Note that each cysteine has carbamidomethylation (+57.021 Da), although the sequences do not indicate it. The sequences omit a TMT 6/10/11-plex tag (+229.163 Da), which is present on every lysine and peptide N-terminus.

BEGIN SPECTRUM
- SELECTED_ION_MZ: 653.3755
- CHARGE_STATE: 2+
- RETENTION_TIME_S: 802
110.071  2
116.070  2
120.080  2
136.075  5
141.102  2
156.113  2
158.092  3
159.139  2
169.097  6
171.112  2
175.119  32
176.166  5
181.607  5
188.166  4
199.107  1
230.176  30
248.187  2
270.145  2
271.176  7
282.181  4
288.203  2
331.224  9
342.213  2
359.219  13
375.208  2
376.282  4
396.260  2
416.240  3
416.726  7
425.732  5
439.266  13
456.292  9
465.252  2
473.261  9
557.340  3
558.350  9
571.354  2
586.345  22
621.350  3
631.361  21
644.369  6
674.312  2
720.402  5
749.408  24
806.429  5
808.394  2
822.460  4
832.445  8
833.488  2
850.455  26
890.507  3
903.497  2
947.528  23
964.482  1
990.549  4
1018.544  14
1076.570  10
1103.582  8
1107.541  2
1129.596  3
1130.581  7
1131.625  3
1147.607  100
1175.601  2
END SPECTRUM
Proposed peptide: EGGIYTPALR, probability 99%
Theoretical neutral mass: 1304.7291 Da
Mass error: +5.6 ppm
Matched intensity: 52%
Bonds covered: 8 of 9
Protein match: NADH-quinone oxidoreductase subunit G (nuoG, Q8XCX2)
Labelled peaks:
136.075	Imm-Y
141.102	internal PA-CO
158.092	y1-NH3
169.097	internal PA
171.112	internal GI
175.119	y1
199.107	internal TP
270.145	internal TPA
271.176	y2-NH3
282.181	internal PAL
288.203	y2
331.224	a1
342.213	y3-NH3
359.219	b1
416.240	b2
439.266	y4-NH3
456.292	y4
473.261	b3
557.340	y5
586.345	b4
644.369	parent-H2O²⁺
720.402	y6
749.408	b5
822.460	a6
832.445	b6-H2O
833.488	y7
850.455	b6
890.507	y8
947.528	y9
990.549	a8
1018.544	b8
1131.625	b9

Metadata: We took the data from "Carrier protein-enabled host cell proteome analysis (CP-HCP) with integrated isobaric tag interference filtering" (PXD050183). Sampled organism(s): Escherichia coli. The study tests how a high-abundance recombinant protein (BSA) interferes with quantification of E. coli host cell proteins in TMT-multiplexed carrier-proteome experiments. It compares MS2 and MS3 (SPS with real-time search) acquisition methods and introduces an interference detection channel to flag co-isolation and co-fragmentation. Recorded for this sample: strain: DH5-alpha; material: cell lysate digest; medium: LB broth. Cleavage enzyme: trypsin. Data were collected with HCD fragmentation on Orbitrap Fusion.